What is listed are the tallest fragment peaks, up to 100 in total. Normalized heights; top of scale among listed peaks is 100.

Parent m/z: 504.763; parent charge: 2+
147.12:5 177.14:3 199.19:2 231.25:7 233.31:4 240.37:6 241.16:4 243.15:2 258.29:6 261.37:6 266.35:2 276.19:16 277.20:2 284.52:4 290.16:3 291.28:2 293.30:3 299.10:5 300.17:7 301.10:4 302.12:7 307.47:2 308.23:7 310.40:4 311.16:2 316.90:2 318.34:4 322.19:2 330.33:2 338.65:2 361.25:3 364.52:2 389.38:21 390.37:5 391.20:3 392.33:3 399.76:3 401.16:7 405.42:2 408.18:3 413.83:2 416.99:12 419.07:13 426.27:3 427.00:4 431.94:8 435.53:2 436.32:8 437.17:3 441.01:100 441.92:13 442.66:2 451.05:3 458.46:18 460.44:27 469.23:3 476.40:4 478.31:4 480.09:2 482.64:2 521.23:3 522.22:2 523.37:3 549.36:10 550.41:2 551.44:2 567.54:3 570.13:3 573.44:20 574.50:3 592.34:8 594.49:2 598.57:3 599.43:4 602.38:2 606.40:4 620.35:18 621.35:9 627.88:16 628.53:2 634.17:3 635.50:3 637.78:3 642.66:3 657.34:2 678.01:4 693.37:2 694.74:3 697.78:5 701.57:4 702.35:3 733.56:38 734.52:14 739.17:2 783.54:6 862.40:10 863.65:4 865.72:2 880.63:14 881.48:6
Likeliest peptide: GAFC(+57.02)LALEK
Chance of being right: 99%
Bond coverage: 6 of 8 | Order not fixed by the main ion series: G1-A2, L7-E8
Matched peaks: 147.12: y1, 276.19: y2 or b3, 389.38: y3, 390.37: y3 iso1, 436.32: b4, 437.17: b4 iso1, 441.01: y7++, 460.44: y4, 549.36: b5, 550.41: b5 iso1, 573.44: y5, 574.50: y5 iso1, 620.35: b6, 621.35: b6 iso1, 733.56: y6, 734.52: y6 iso1, 862.40: b8, 880.63: y7, 881.48: y7 iso1

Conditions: Sample from Sus scrofa domesticus. Conditions of this sample: strain: Pietrain; material: epididymal spermatozoa; health: mature fertile; fraction: gel band 16; extract: SDS extraction, SDS-PAGE in-gel tryptic digest. The sample was digested using trypsin. Instrument: LTQ Orbitrap Velos, CID. The fragment scans are low resolution (about ±0.5 m/z).